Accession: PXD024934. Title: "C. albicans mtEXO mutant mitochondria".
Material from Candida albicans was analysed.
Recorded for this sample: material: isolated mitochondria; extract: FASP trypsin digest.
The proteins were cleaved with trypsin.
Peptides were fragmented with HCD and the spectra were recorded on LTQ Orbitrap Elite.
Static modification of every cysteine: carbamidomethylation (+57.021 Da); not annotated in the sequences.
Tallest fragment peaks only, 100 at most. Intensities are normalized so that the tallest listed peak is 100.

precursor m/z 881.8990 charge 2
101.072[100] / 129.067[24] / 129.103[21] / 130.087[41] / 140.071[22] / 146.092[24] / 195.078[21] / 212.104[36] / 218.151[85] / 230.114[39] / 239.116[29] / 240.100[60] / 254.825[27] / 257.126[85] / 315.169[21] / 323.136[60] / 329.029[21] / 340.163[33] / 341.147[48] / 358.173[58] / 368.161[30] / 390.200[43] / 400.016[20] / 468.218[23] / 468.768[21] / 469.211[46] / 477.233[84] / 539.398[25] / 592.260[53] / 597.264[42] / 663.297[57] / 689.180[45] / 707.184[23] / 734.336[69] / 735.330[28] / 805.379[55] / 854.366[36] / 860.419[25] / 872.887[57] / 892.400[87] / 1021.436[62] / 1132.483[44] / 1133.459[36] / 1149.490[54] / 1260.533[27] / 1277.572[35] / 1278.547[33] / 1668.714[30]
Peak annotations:
218.151: y2+
390.200: y4+
477.233: y5+
592.260: y6+
663.297: y7+
734.336: y8+
805.379: y9+
892.400: y10+
1021.436: y11+
1149.490: y12+
1277.572: y13+
230.114: b2+
358.173: b3+
129.103: y1-H2O+
130.087: y1-NH3+
315.169: y3-H2O+
1132.483: y12-NH3+
1260.533: y13-NH3+
212.104: b2-H2O+
340.163: b3-H2O+
341.147: b3-NH3+
468.218: b4-H2O+
469.211: b4-NH3+
597.264: b5-NH3+
854.366: b7-NH3+
101.072: a1+
872.887: precursor-H2O++
257.126: internal QQ
Top hit: QTQQQQESAAADSGDAK
Estimated confidence: confident, 99%
Runners-up: n/a
Mods: none | Calculated monoisotopic mass: 1761.7765 Da | Bonds covered: 13 of 16 | Source protein: Rpl7p (RPL7, Q59V85) | Position in protein: 76-92 | Species: Candida albicans